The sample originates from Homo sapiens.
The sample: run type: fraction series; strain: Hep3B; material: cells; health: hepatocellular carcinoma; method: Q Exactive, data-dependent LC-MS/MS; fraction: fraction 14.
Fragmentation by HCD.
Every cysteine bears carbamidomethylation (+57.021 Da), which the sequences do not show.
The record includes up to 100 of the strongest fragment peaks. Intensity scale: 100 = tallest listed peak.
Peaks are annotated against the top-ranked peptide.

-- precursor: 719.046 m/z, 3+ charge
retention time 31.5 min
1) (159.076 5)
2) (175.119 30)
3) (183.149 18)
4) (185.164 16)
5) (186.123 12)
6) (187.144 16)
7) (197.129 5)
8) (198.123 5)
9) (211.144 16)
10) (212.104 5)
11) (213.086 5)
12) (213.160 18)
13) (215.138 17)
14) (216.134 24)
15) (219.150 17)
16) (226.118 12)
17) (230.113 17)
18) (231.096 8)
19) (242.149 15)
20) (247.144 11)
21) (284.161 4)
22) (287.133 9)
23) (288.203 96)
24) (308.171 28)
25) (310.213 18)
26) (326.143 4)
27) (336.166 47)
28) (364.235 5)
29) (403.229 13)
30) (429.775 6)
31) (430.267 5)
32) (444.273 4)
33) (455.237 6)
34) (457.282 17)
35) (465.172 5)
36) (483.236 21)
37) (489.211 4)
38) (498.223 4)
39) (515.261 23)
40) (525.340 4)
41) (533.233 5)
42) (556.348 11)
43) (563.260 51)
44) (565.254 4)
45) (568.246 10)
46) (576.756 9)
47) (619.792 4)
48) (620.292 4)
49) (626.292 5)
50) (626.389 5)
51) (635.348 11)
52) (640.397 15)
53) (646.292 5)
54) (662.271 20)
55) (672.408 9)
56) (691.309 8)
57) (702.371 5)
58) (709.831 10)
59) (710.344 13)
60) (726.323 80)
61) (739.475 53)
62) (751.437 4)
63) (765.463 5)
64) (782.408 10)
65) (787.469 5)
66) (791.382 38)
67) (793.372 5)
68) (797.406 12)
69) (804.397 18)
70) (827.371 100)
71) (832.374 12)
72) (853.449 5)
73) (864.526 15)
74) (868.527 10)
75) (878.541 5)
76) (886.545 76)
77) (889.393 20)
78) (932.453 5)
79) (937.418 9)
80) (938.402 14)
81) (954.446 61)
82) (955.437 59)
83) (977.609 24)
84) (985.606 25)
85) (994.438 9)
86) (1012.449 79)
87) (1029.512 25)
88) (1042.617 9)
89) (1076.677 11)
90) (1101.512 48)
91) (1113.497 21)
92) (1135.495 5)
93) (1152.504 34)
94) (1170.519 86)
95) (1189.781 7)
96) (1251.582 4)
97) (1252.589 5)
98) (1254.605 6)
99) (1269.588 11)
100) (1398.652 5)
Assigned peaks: 175.119 y1 +R, 288.203 y2 +L, 403.229 y3 +D, 563.260 y4 +C, 726.323 y5 +Y, 827.371 y6 +T, 955.437 y7 +Q, 1012.449 y8 +G, 1113.497 y9 +T, 1170.519 y10 +G, 1269.588 y11 +V, 215.138 b2 +IT, 430.267 b4 +SK, 640.397 b6 +PI, 739.475 b7 +V, 886.545 b8 +F, 985.606 b9 +V, 937.418 y7-H2O, 938.402 y7-NH3, 994.438 y8-H2O, 1152.504 y10-H2O, 576.756 y10-H2O++, 1251.582 y11-H2O, 626.292 y11-H2O++, 1398.652 y12-H2O, 197.129 b2-H2O, 284.161 b3-H2O, 868.527 b8-H2O, 187.144 a2, 159.076 int GT, 183.149 int PI-CO, 185.164 int IV-CO, 198.123 int SK-H2O, 211.144 int PI, 212.104 int QT-H2O, 213.160 int IV, 216.134 int SK, 219.150 int VF-CO, 230.113 int QT, 247.144 int VF, 287.133 int TGQ, 310.213 int PIV, 457.282 int PIVF, 556.348 int PIVFV, 1252.589 y11-H2O isotope
Leading candidate: ITSKPIVFVGTGQTYCDLR
Confidence: 0.99
Elemental formula: C96H155N25O29S; Calculated monoisotopic mass: 2154.1143 Da; Source protein: Signal recognition particle receptor subunit alpha (SRPRA, P08240); Protein's organism: Homo sapiens; Residues whose order the peaks leave open: I1-T2, S3-K4, P5-I6